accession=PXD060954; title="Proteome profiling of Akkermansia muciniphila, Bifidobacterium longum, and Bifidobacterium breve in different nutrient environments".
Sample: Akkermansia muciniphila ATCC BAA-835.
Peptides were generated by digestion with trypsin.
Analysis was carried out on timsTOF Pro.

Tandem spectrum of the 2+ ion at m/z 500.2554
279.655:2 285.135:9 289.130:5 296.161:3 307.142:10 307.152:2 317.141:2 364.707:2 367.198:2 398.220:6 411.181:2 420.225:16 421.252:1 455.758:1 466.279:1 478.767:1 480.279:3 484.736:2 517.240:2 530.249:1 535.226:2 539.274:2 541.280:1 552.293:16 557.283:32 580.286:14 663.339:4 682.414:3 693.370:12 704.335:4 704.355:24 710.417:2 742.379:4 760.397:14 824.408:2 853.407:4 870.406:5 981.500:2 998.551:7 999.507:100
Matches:
- [Glu->pyro-Glu]-EALFHLC[Carbamidomethyl]K, probability 70%
Precursor neutral mass: 998.496 Da
Ions assigned: {"y2-H2O+": 289.13, "b3+": 296.16, "y2+": 307.14, "internal LFH": 398.22, "internal HLC[Carbamidomethyl]": 411.18, "y3+": 420.23, "y4-H2O+": 539.27, "a5+": 552.29, "y4+": 557.28, "b5+": 580.29, "b6+": 693.37, "y5+": 704.36, "b7+": 853.41, "p+": 999.51}